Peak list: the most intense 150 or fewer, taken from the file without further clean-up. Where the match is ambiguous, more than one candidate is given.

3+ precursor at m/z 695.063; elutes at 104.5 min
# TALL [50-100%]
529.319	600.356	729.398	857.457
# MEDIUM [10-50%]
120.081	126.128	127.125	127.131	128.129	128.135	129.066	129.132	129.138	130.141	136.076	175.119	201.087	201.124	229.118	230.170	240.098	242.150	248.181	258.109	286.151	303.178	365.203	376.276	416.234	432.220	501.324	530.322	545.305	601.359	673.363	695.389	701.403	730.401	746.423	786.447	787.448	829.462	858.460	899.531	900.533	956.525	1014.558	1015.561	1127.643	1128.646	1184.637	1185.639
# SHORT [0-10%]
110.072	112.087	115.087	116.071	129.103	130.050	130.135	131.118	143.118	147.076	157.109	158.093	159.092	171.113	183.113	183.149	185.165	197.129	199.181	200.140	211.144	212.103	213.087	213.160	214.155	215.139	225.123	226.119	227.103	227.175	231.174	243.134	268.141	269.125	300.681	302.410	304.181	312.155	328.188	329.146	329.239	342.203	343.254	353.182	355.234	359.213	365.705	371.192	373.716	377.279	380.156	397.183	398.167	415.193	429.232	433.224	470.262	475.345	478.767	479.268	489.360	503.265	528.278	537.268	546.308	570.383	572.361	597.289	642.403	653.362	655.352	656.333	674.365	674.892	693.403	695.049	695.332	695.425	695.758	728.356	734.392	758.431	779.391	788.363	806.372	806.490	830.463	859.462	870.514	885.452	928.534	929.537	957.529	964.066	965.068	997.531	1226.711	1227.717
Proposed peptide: [+229.1629]-EGLAEQVLDILQLEQR
How sure: 0.99
Competing matches: none
Modified residues: a TMT 6/10/11-plex tag on the N-terminus | Elemental formula: C88[13C]4H156N23[15N]O30 | Matched intensity: 79% | Bond coverage: 15 of 15 | Measured neutral mass: 2082.167 Da
Matched peaks:
m/z 857.457: b6
m/z 600.356: b4
m/z 729.398: b5
m/z 529.319: b3
m/z 786.447: y6
m/z 1014.558: y8
m/z 175.119: y1
m/z 230.170: cleaved tag
m/z 127.131: tag reporter
m/z 303.178: y2
m/z 130.141: tag reporter
m/z 673.363: y5
m/z 127.125: tag reporter
m/z 1127.643: y9
m/z 899.531: y7
m/z 858.460: b6 iso1
m/z 129.132: tag reporter
m/z 128.129: tag reporter
m/z 1184.637: b9
m/z 545.305: y4
m/z 126.128: tag reporter
m/z 1015.561: y8 iso1
m/z 129.138: tag reporter
m/z 128.135: tag reporter
m/z 956.525: b7
m/z 240.098: int(EQ-18)
m/z 601.359: b4 iso1
m/z 1128.646: y9 iso1
m/z 501.324: a3
m/z 787.448: y6 iso1
m/z 730.401: b5 iso1
m/z 242.150: int(LQ)
m/z 201.124: int(LD-28)
m/z 201.087: int(AE)
m/z 829.462: a6
m/z 416.234: b2
m/z 432.220: y3
m/z 1185.639: b9 iso1
m/z 258.109: int(EQ)
m/z 229.118: int(LD)
m/z 900.533: y7 iso1
m/z 286.151: y2-17
m/z 701.403: a5
m/z 530.322: b3 iso1
m/z 158.093: y1-17
m/z 359.213: b1
m/z 342.203: int(LDI)
m/z 656.333: y5-17
m/z 674.365: y5 iso1
m/z 655.352: y5-18
m/z 130.135: tag reporter
m/z 957.529: b7 iso1
m/z 928.534: a7
m/z 328.188: int(VLD)
m/z 185.165: int(VL-28)
m/z 572.361: a4
m/z 1226.711: y10
m/z 199.181: int(IL-28)
m/z 371.192: int(QLE)
m/z 830.463: a6 iso1
m/z 213.160: int(VL)
m/z 546.308: y4 iso1
m/z 1227.717: y10 iso1
m/z 355.234: int(ILQ)
m/z 214.155: int(LQ-28)
m/z 528.278: y4-17
m/z 225.123: int(LE-18)
m/z 215.139: int(LE-28)
m/z 997.531: y8-17
m/z 231.174: cleaved tag iso1
m/z 329.146: int(AEQ)
m/z 470.262: int(EQVL)
m/z 112.087: imm R-17
m/z 415.193: y3-17
m/z 171.113: int(GL)
m/z 243.134: int(LE)
m/z 143.118: int(GL-28)
m/z 304.181: y2 iso1
m/z 929.537: a7 iso1
m/z 859.462: b6 iso2
m/z 353.182: int(QLE-18)
m/z 157.109: y1-18
m/z 227.175: int(IL)
m/z 433.224: y3 iso1

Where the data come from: The material is from Synechococcus elongatus PCC 7942 = FACHB-805. Recorded for this sample: strain: PCC 7942; method: TMT labelling, nanoLC-MS/MS Q Exactive HF-X, HCD DDA; mixed conditions: uninduced, 2 h induced, 4 h induced degron system (3 replicates each). Digestion was done with trypsin.